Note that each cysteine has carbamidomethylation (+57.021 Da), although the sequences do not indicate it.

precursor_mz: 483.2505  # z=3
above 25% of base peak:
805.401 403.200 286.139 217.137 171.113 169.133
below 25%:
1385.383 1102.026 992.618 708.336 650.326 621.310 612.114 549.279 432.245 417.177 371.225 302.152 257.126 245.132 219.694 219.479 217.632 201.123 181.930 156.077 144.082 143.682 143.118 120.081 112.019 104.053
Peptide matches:
#1 IMGLDLPSGGHLTH | secure
Calculated monoisotopic mass: 1446.7289 Da | Mass error: +0.5 ppm | Intensity explained: 51% | Bond coverage: 7 of 13 | Protein match: Serine hydroxymethyltransferase (LOC112292574, A9TQS1) | Residues: 130-143 | Organism: Physcomitrium patens | Observed mass: 1446.730 Da | Cleavage: one end was not made by the enzyme
Peak assignments:
m/z 217.137: a2
m/z 286.139: internal-GLD
m/z 805.401: y8
m/z 403.200: y8 2+
m/z 708.336: y7
m/z 104.053: M immonium
m/z 245.132: b2
m/z 417.177: internal-MGLD
m/z 156.077: y1
m/z 621.310: y6
m/z 549.279: internal-PSGGHL
m/z 257.126: y2
m/z 302.152: b3

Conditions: This one is from Physcomitrium patens. Conditions of this sample: material: protonema; treatment: high light; time: 1 h; mixed genotypes: wild type background (plastid roGFP2 sensor line) and gr1 knockout. The peptides result from digestion with trypsin. MS/MS on Q Exactive, fragmentation by HCD.